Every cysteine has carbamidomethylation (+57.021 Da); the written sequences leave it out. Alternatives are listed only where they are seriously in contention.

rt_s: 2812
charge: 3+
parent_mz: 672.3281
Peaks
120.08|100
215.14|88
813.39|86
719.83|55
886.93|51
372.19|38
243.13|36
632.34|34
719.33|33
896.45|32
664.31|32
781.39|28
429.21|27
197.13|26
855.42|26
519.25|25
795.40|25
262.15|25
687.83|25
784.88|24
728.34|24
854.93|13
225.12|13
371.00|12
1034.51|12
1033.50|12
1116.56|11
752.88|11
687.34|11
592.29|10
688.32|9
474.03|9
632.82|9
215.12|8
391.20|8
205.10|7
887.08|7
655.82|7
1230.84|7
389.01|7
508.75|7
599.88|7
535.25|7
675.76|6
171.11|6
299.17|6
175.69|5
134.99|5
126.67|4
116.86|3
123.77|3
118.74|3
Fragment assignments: 262.15: y2+ +SR | 391.20: y3+ +E | 519.25: y4+ +Q | 632.34: y5+ +I | 795.40: y6+ +Y | 896.45: y7+ +T | 1033.50: y8+ +H | 664.31: y10++ +FM(+15.99) | 728.34: y11++ +Q | 784.88: y12++ +L | 813.39: y13++ +G | 886.93: y14++ +F | 243.13: b2+ +EL | 719.33: y11-H2O++ | 719.83: y11-NH3++ | 752.88: y12-CH4SO++ | 781.39: y13-CH4SO++ | 225.12: b2-H2O+ | 372.19: b3-H2O+ | 429.21: b4-H2O+ | 215.14: a2+ | 171.11: GL internal | 205.10: FG internal | 120.08: imm. F | 1034.51: y8+ isotope
Call: ELFGLQFM(+15.99)HTYIQESR
Posterior probability: 0.99
Elemental formula: C91H135N23O27S
Theoretical neutral mass: 2013.9618 Da
Explained intensity: 77%
Bonds covered: 12 of 15
Protein match: Leucine-rich repeat-containing protein 39 (LRRC39, Q96DD0)
Taxon: Homo sapiens
Measured neutral mass: 2013.962 Da
Residues whose order the peaks leave open: E1-L2, F7-M8, S15-R16

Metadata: Species sampled: Homo sapiens. Peptides were produced with trypsin as the protease. Fragmentation method: HCD.